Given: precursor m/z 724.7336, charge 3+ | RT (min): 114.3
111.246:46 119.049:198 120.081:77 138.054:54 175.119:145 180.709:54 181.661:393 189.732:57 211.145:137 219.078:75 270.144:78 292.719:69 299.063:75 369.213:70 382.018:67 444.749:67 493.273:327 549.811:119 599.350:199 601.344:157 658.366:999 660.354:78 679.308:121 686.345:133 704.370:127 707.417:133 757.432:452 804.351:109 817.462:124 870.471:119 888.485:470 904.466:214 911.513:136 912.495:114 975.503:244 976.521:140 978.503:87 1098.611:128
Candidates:
  TPAVTSFIAPLVAM(ox)VGGGQLAR (confidence 99%)
Mods: oxidation on M14 | Chemical formula: C97H162N26O28S | Precursor error: +0.8 ppm | Explained intensity: 55% | Taxon: Mycobacterium tuberculosis | Observed mass: 2171.179 Da | Residues the ladder does not order: T1-A3, T5-A9, P10-L11, G17-A21
Assigned peaks: {"120.081": "immonium F", "175.119": "y1", "211.145": "internal PL", "219.078": "internal AM(ox)", "270.144": "b3", "369.213": "b4", "601.344": "y6", "658.366": "y7", "686.345": "b7-H2O", "757.432": "y8", "870.471": "b9-H2O", "888.485": "b9", "904.466": "y9", "975.503": "y10", "1098.611": "b11"}

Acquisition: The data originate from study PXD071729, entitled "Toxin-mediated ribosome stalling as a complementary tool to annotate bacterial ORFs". The sample was obtained from Mycobacterium tuberculosis H37Rv. Enzyme: trypsin. Spectra from Orbitrap Eclipse.